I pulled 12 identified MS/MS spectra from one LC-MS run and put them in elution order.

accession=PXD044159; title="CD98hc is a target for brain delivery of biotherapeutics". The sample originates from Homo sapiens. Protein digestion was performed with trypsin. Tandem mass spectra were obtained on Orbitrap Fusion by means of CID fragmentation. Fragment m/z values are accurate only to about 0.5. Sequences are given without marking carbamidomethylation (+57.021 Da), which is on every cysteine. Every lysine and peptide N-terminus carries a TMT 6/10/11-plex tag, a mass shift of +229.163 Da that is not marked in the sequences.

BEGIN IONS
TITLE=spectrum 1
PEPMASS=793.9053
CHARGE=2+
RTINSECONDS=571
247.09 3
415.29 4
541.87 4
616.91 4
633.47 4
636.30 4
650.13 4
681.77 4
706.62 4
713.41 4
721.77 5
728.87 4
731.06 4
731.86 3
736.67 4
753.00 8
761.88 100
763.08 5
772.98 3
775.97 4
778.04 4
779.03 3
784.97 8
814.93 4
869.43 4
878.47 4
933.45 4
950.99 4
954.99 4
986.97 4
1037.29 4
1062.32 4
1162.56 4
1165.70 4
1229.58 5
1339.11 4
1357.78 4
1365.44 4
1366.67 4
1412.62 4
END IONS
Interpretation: QGAM[+15.9949]YHTQHLR (0.99)
Molecular formula: C65[13C]4H108N21[15N]O19S | Calculated mass: 1585.7986 Da | Species: Homo sapiens | Measured neutral mass: 1585.796 Da
Assignments:
  415.29 b2+
  633.47 b4+
  636.30 y5-H2O+
  784.97 p-H2O++
  933.45 b6+
  1162.56 b8+
  1229.58 y10+
  1412.62 b10+

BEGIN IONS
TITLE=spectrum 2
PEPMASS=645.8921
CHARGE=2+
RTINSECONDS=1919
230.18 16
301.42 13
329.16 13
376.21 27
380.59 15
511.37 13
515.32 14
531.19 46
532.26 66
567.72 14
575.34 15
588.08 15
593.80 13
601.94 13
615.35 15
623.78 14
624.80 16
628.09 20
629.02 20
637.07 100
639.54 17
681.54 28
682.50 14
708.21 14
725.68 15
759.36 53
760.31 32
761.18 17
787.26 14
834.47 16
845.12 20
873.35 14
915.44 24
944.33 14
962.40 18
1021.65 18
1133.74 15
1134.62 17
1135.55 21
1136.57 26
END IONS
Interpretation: VSDLDRK (0.90)
Molecular formula: C50[13C]8H101N13[15N]2O17 | Calculated mass: 1289.7709 Da | Species: Homo sapiens | Measured neutral mass: 1289.770 Da
Assignments:
  329.16 b1+
  376.21 y1+
  380.59 y4++
  515.32 y2-NH3+
  531.19 b3+
  532.26 y2+
  637.07 p-H2O++
  759.36 b5+
  915.44 b6+
  962.40 y6+

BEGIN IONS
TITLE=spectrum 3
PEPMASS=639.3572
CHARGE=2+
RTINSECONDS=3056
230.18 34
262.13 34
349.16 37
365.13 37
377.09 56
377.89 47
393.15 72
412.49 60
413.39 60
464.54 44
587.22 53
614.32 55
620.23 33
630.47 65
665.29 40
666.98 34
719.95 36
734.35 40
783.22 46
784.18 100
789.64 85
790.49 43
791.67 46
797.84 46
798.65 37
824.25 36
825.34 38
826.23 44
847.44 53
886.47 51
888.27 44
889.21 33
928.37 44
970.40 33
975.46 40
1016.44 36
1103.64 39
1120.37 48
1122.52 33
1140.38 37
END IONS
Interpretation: EEVFIQQR (0.90)
Molecular formula: C54[13C]4H93N14[15N]O17 | Calculated mass: 1276.6978 Da | Species: Homo sapiens | Measured neutral mass: 1276.700 Da
Assignments:
  587.22 b3+
  630.47 p-H2O++
  734.35 b4+
  847.44 b5+
  975.46 b6+
  1103.64 b7+

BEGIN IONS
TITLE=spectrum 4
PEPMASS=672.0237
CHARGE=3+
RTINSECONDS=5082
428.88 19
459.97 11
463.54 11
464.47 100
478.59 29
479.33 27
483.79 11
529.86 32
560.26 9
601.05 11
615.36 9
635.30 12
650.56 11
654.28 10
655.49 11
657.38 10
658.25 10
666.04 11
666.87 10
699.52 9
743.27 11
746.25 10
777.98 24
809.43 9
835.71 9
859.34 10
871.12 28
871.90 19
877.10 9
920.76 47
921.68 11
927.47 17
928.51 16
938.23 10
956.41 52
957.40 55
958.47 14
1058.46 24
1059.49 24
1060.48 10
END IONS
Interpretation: QEQIQAMPLADSQAVR (0.90)
Molecular formula: C82[13C]4H145N24[15N]O28S | Calculated mass: 2013.0516 Da | Species: Homo sapiens | Measured neutral mass: 2013.049 Da
Assignments:
  464.47 b6++
  478.59 y9++
  529.86 b7++
  560.26 y5+
  615.36 b3+
  658.25 y6-NH3+
  666.04 p-H2O+++
  746.25 y7+
  835.71 b13++
  859.34 y8+
  871.12 b14++
  920.76 b15++
  927.47 b6+
  956.41 y9+
  1058.46 b7+

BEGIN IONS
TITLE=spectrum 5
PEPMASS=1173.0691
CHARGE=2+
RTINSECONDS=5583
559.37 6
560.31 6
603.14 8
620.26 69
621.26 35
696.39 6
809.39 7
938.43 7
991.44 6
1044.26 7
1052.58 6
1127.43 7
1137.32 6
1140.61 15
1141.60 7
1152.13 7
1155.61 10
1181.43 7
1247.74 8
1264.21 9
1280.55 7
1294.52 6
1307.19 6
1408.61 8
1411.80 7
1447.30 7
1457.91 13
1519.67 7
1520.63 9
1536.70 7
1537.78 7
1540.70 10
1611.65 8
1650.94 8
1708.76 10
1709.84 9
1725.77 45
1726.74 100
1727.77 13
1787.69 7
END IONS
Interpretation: SELHIENLNMEADPGQYR (0.90)
Molecular formula: C97[13C]4H158N27[15N]O34S | Calculated mass: 2344.1320 Da | Species: Homo sapiens | Measured neutral mass: 2344.124 Da
Assignments:
  559.37 b3+
  603.14 y5-NH3+
  620.26 y5+
  621.26 y5+ isotope
  696.39 b4+
  809.39 b5+
  938.43 b6+
  1052.58 b7+
  1519.67 y13-NH3+
  1536.70 y13+
  1537.78 y13+ isotope
  1708.76 b13-NH3+
  1709.84 b13-NH3+ isotope
  1725.77 b13+

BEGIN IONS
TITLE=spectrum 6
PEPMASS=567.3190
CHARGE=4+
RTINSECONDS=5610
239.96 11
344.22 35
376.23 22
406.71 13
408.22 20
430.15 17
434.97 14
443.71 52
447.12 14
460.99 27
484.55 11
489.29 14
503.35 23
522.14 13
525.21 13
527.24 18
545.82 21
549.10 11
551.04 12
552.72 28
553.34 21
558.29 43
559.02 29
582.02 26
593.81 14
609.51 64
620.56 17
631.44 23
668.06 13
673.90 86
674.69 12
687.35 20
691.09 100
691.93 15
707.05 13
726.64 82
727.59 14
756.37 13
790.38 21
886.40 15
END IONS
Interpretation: EAQEQAYLVHIEHLK (0.99)
Molecular formula: C97[13C]8H166N24[15N]2O29 | Calculated mass: 2265.2523 Da | Species: Homo sapiens | Measured neutral mass: 2265.247 Da
Assignments:
  344.22 b4++
  376.23 y1+
  430.15 b2+
  443.71 b6++
  489.29 y2+
  503.35 y6++
  525.21 b7++
  552.72 y7++
  558.29 b3+
  582.02 b8++
  609.51 y8++
  631.44 b9++
  687.35 b4+
  691.09 y9++
  726.64 y10++
  756.37 b11++
  790.38 y11++
  886.40 b6+

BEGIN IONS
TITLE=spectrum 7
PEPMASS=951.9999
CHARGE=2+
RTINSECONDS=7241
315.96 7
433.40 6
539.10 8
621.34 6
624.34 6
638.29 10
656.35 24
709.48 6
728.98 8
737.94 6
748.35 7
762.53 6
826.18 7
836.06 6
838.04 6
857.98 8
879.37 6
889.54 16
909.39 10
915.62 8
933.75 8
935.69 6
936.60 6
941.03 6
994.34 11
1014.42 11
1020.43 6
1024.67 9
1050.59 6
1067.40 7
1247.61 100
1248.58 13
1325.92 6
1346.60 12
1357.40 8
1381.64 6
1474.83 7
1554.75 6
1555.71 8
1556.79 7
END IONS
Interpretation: YEELDDSLYLGK (0.90)
Molecular formula: C81[13C]8H137N15[15N]2O28 | Calculated mass: 1902.0028 Da | Species: Homo sapiens | Measured neutral mass: 1901.985 Da
Assignments:
  433.40 y2+
  709.48 y4+
  879.37 b5+
  909.39 y6+
  994.34 b6+
  1024.67 y7+
  1357.40 b9+
  1381.64 y10+

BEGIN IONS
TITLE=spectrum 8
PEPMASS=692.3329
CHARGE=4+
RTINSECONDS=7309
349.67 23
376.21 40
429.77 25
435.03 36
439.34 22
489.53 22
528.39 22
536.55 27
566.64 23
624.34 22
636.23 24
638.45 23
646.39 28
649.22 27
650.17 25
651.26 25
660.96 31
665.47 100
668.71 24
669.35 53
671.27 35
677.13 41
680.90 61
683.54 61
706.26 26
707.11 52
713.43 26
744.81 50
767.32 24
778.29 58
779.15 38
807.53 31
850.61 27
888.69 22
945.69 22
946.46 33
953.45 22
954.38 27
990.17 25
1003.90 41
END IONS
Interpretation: AVQCTSDYPEHVCEVLLTMER (0.90)
Molecular formula: C114[13C]4H189N30[15N]O39S3 | Calculated mass: 2765.3026 Da | Species: Homo sapiens | Measured neutral mass: 2765.302 Da
Assignments:
  435.03 y3+
  528.39 b3+
  649.22 y5+
  888.69 y14++ or b13++
  945.69 y15++
  953.45 b14++

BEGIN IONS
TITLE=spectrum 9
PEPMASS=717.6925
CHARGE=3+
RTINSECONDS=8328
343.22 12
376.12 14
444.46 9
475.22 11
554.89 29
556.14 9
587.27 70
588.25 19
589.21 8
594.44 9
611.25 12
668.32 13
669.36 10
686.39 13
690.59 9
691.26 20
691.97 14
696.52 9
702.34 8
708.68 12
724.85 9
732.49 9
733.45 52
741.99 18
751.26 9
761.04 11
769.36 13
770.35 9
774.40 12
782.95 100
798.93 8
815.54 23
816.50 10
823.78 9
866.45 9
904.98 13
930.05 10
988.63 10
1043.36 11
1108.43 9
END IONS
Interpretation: GSM[+15.9949]SDSANILDEVPFPAR (0.90)
Molecular formula: C89[13C]4H148N23[15N]O32S | Calculated mass: 2150.0517 Da | Species: Homo sapiens | Measured neutral mass: 2150.056 Da
Assignments:
  343.22 y3+
  554.89 b9++
  587.27 y5+
  588.25 y5+ isotope
  611.25 b10++
  668.32 y6-H2O+
  686.39 y6+
  733.45 b12++
  782.95 b13++
  815.54 y7+
  816.50 y7+ isotope
  904.98 b15++
  1043.36 y9+
  1108.43 b9+

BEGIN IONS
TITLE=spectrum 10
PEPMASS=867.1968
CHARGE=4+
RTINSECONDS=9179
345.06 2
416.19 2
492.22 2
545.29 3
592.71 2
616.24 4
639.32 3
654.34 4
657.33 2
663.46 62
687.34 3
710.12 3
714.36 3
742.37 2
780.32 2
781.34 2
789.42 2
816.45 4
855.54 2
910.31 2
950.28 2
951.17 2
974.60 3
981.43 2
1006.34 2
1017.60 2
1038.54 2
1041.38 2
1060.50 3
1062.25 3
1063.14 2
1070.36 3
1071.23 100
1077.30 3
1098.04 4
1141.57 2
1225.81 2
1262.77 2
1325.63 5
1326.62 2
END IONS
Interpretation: QAEAILSNQEYTLAHLEPPDSLEAAEAGIR (0.99)
Molecular formula: C148[13C]4H242N39[15N]O52 | Calculated mass: 3464.7626 Da | Species: Homo sapiens | Measured neutral mass: 3464.758 Da
Assignments:
  345.06 y3+
  416.19 y4+
  545.29 y5+
  616.24 y6+
  663.46 y13++
  687.34 y7+
  714.36 a5+
  742.37 b5+
  816.45 y8+
  855.54 b6+
  1071.23 b17++
  1077.30 y20++
  1141.57 y21++

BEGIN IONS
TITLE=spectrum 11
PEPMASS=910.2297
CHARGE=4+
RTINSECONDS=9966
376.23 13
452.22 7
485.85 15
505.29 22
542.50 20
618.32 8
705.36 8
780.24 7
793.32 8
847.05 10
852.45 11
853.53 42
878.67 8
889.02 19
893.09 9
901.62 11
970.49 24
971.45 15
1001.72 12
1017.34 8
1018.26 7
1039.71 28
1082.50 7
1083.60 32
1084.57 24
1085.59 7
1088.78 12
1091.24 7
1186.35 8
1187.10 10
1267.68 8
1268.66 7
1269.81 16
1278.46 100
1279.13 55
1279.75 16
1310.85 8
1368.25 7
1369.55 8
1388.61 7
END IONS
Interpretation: VLENVEGLPSPGSQAAEDLQQDINAQSLEK (0.90)
Molecular formula: C150[13C]8H259N39[15N]2O56 | Calculated mass: 3636.8888 Da | Species: Homo sapiens | Measured neutral mass: 3636.890 Da
Assignments:
  376.23 y1+
  485.85 b7++
  505.29 y2+
  542.50 b8++
  618.32 y3+
  705.36 y4+
  970.49 b7+
  971.45 b7+ isotope
  1001.72 y16++
  1083.60 b8+
  1084.57 b8+ isotope
  1186.35 y20++
  1267.68 b10+
  1268.66 b10+ isotope
  1278.46 y22++
  1310.85 b23++

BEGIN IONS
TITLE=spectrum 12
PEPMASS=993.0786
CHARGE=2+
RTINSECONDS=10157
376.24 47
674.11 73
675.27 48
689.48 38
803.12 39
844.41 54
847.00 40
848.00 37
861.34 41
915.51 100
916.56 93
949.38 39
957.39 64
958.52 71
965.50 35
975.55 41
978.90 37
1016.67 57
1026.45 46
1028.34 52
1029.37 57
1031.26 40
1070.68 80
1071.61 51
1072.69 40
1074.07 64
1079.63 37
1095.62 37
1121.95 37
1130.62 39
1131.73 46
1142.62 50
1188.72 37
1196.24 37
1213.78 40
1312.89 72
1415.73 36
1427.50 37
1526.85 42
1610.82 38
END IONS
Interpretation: DDVDVALLPTIVEK (0.90)
Molecular formula: C84[13C]8H155N17[15N]2O28 | Calculated mass: 1984.1498 Da | Species: Homo sapiens | Measured neutral mass: 1984.143 Da
Assignments:
  376.24 y1+
  674.11 b4+
  844.41 b6+
  915.51 y6+
  957.39 b7+
  1028.34 y7+
  1070.68 b8+
  1071.61 b8+ isotope